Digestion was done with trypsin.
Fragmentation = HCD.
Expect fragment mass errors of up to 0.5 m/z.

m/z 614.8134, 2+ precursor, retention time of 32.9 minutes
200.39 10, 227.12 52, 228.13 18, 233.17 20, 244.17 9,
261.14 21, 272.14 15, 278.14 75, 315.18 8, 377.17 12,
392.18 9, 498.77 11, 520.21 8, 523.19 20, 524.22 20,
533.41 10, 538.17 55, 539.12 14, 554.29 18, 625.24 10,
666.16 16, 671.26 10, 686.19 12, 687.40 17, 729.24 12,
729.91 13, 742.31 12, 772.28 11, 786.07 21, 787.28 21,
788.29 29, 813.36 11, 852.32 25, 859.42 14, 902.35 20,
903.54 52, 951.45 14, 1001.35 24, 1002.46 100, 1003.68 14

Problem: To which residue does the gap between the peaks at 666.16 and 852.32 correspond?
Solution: The residue matching the gap of 186.16 is tryptophan (W), residue mass 186.08.

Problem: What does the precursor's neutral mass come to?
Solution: With 1.00728 as the proton mass, (m/z − 1.00728) × 2 = 1227.612 Da.

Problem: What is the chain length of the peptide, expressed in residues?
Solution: A total of 9 residues.

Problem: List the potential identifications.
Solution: YNVWKPYMK, 0.99

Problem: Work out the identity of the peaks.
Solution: 538.17: y4, 666.16: y5, 852.32: y6, 533.41: y8^2, 377.17: b3, 788.29: b6, 261.14: b2-NH3 or y2-NH3, 278.14: y2 or b2, 951.45: y7 or b7, 539.12: y4+i

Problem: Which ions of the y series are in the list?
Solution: y4, y5, y6 and y8.

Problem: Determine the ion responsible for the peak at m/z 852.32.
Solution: Assignment for m/z 852.32: y6, i.e. the last 6 residues (WKPYMK), charge 1+.

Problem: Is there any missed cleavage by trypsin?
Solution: None present.

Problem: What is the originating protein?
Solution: Uncharacterized protein YrpD (yrpD, O05411), residues 95 to 103.